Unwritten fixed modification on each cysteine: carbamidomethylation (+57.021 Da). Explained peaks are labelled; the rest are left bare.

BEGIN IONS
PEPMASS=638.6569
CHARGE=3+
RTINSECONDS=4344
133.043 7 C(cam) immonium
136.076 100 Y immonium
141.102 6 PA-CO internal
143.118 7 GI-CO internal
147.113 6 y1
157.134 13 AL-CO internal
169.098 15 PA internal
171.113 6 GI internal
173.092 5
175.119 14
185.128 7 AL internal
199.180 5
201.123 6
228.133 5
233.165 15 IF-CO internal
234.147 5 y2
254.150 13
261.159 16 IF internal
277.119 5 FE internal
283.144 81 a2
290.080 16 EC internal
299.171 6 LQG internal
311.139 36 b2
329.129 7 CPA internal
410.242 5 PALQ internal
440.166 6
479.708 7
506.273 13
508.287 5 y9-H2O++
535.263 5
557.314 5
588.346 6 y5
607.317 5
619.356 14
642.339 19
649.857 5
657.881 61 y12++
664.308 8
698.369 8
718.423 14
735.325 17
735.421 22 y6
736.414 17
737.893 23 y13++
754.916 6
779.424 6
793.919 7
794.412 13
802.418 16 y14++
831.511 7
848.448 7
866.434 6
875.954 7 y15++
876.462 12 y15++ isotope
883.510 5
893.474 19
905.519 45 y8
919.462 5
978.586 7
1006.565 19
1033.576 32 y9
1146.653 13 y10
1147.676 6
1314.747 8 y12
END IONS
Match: YFECPALQGIFTRPSK (prob. 99%)
Monoisotopic mass: 1912.9506 Da | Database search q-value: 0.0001 | Observed mass: 1912.949 Da

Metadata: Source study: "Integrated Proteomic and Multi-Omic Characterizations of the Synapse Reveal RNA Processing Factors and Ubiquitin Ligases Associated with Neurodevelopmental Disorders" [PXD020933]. Species listed for the study: Homo sapiens and Mus musculus. Experimental condition: material: fetal cortex; time: third trimester; extract: postsynaptic density fraction. Digestion enzyme: trypsin. Recorded with HCD fragmentation (instrument: Q Exactive).